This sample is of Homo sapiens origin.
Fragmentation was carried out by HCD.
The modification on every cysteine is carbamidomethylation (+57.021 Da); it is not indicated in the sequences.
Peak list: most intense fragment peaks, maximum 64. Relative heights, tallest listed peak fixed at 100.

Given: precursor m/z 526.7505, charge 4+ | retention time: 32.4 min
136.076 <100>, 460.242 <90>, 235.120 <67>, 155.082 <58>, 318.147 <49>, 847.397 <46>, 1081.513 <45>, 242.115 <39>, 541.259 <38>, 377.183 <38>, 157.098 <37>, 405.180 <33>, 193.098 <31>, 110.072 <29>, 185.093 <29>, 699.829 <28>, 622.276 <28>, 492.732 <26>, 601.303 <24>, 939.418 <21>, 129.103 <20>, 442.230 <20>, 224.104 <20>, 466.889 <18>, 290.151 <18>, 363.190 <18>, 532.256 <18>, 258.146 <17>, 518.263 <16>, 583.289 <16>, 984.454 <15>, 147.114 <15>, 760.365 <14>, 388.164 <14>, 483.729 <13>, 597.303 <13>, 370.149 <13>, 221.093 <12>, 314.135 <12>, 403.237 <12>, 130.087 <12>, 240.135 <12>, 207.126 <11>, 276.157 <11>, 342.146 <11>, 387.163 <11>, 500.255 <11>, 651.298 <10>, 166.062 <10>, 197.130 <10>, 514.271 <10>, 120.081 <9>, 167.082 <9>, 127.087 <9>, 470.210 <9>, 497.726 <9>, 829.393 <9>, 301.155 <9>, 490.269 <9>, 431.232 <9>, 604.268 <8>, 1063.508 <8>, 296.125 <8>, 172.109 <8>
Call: SPGYLTSPGYPHSYHPSEK
Estimated confidence: 0.99
Other contenders: none
Chemical formula: C96H134N24O30
Monoisotopic mass: 2102.9698 Da
Intensity explained: 87%
Bonds covered: 15 of 18
Source protein: Neuropilin-1 (NRP1, O14786)
Protein positions: 35-53
Neutral mass: 2102.973 Da
Fragment annotation: 110.072 is immonium H, 127.087 is internal PG-CO, 129.103 is y1-H2O, 130.087 is y1-NH3, 136.076 is immonium Y, 147.114 is y1, 155.082 is internal PG, 157.098 is a2, 167.082 is b2-H2O, 185.093 is b2, 193.098 is internal GY-CO, 207.126 is internal PH-CO, 221.093 is internal GY, 224.104 is b3-H2O, 235.120 is internal PH, 242.115 is b3, 258.146 is y2-H2O, 276.157 is y2, 290.151 is y5-H2O 2+, 296.125 is internal PSE-H2O, 314.135 is internal PSE, 318.147 is internal PGY, 363.190 is y3, 377.183 is a4, 388.164 is internal HSY, 405.180 is b4, 431.232 is internal PGYL, 442.230 is y4-H2O, 460.242 is y4, 466.889 is y12 3+, 483.729 is y8-H2O 2+, 490.269 is a5, 492.732 is y8 2+, 500.255 is b5-H2O, 518.263 is b5, 532.256 is y9-H2O 2+, 541.259 is y9 2+, 597.303 is y5, 601.303 is b6-H2O, 622.276 is internal PHSYH, 651.298 is y11 2+, 699.829 is y12 2+, 760.365 is y6, 829.393 is y7-H2O, 847.397 is y7, 984.454 is y8, 1063.508 is y9-H2O, 1081.513 is y9